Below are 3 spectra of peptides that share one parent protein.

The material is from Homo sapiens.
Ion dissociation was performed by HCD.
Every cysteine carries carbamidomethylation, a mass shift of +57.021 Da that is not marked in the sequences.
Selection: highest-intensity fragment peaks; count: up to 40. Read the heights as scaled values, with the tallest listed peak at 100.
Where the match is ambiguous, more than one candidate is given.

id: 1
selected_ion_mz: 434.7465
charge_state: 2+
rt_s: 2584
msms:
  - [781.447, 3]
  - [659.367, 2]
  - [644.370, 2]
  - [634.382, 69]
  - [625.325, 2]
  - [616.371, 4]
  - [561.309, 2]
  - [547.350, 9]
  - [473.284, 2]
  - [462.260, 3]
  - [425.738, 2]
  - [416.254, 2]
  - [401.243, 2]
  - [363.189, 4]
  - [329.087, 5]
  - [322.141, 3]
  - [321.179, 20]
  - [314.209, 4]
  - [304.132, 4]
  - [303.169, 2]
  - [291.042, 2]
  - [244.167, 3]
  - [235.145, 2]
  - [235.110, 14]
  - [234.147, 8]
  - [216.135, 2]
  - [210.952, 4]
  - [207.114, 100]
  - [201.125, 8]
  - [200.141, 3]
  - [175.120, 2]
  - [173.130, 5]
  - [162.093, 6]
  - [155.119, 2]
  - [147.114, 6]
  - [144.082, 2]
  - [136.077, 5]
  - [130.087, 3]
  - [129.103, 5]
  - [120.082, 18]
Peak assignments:
  207.114 a2
  634.382 y6
  321.179 y3
  120.082 imm(F)
  235.110 b2
  547.350 y5
  201.125 int(SL)
  234.147 y2
  147.114 y1
  129.103 y1-H2O
  173.130 int(SL-CO)
  616.371 y6-H2O
  304.132 b3-H2O
  314.209 int(SLL)
  322.141 b3
  130.087 y1-NH3
  781.447 y7
  416.254 y4-H2O
  216.135 y2-H2O
  425.738 precursor-H2O²⁺
  401.243 int(SLLS)
  303.169 y3-H2O
Candidates:
#1 SFSLLSSK, probability 0.99

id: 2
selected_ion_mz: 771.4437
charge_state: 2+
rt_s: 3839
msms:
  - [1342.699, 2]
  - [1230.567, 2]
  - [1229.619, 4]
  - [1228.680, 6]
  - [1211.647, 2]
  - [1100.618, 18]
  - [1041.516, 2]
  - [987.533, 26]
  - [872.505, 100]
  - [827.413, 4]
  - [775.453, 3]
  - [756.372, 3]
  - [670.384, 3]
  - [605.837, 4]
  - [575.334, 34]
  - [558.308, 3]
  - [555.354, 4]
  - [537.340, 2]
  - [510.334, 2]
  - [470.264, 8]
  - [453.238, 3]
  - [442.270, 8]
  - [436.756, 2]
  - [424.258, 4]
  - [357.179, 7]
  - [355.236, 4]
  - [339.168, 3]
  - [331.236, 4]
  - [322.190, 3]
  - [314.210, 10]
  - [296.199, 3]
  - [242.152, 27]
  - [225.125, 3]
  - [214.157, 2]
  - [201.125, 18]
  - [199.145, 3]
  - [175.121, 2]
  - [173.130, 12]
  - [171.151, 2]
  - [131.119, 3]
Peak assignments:
  872.505 y8
  575.334 y5
  242.152 int(LQ)
  987.533 y9
  1100.618 y10
  201.125 b2
  173.130 a2
  314.210 b3
  442.270 b4
  470.264 int(LQLD)
  357.179 int(QLD)
  1228.680 y11
  605.837 y11-H2O²⁺
  355.236 int(ILQ)
  424.258 b4-H2O
  555.354 b5
  322.190 y2
  775.453 y7
  670.384 b6
  558.308 y5-NH3
  296.199 b3-H2O
  175.121 y1
  1211.647 y11-NH3
  214.157 int(LQ-CO)
  436.756 y8²⁺
  537.340 b5-H2O
Candidates:
#1 SILQLDPSIPGVFR, probability 0.99

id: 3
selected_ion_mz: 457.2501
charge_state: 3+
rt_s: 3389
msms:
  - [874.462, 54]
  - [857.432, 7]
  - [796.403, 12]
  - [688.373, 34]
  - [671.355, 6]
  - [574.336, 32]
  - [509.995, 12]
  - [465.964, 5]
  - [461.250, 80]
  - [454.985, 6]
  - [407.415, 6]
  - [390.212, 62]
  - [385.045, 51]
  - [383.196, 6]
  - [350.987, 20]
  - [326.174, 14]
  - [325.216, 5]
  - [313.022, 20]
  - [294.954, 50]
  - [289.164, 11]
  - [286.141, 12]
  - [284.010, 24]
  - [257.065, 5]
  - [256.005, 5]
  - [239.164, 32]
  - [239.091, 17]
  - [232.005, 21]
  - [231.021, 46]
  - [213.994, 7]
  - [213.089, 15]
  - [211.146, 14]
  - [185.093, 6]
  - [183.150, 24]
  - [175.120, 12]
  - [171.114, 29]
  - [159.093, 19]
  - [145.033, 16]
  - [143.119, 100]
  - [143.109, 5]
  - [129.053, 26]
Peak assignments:
  143.119 a2
  461.250 y4
  390.212 y3
  874.462 y7
  688.373 y6
  574.336 y5
  171.114 b2
  183.150 int(PI-CO)
  159.093 imm(W)
  213.089 int(DP)
  211.146 int(PI)
  326.174 int(IDP)
  796.403 b7
  175.120 y1
  286.141 b3
  289.164 y2
  857.432 y7-NH3
  185.093 int(DP-CO)
  671.355 y6-NH3
  383.196 b4
Candidates:
#1 GIDPIWNLATNR, probability 0.99

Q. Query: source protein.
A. V-type proton ATPase 116 kDa subunit a 2 (ATP6V0A2, Q9Y487).

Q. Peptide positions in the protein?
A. SILQLDPSIPGVFR (513-526), GIDPIWNLATNR (532-543), SFSLLSSK (841-848).

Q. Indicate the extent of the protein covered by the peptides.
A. Together they cover 34 out of 856 residues (4%).